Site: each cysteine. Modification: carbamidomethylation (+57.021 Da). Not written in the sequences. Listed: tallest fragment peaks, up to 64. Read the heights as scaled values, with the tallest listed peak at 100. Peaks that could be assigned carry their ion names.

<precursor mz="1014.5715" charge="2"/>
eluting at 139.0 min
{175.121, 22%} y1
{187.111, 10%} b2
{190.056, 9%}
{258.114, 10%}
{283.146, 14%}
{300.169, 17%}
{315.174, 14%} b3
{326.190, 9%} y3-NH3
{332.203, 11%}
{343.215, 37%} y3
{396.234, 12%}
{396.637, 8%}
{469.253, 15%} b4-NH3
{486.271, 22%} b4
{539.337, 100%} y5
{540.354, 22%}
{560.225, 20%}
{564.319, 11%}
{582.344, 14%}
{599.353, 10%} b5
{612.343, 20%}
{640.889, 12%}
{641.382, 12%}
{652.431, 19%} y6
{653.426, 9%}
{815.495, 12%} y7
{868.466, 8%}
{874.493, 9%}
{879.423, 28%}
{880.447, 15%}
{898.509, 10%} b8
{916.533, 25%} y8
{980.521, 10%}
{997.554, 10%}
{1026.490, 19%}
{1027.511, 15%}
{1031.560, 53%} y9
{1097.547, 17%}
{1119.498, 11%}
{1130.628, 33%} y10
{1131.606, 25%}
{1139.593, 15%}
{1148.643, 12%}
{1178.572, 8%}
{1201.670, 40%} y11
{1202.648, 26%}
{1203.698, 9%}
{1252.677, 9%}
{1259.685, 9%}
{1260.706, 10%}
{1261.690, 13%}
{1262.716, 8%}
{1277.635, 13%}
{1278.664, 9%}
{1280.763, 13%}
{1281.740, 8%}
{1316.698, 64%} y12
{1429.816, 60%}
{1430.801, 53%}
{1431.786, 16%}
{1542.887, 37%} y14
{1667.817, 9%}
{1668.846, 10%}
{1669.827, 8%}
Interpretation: SVQK(carb)LLDAVDTYIPVPAR, probability 90%
PTMs: carbamylation on K4
Formula: C91H150N24O28
Precursor mass error: +11.5 ppm
Bonds covered: 14 of 17
From protein: Elongation factor Tu, mitochondrial (TUFM, P49411)
Position in protein: 238-255
Protein's organism: Homo sapiens
Precursor neutral mass: 2027.128 Da

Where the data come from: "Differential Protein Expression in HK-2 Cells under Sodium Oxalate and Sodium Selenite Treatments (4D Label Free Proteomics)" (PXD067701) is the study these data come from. Species sampled: Homo sapiens. Enzyme used for proteolysis: trypsin. Measured on Q Exactive (HCD).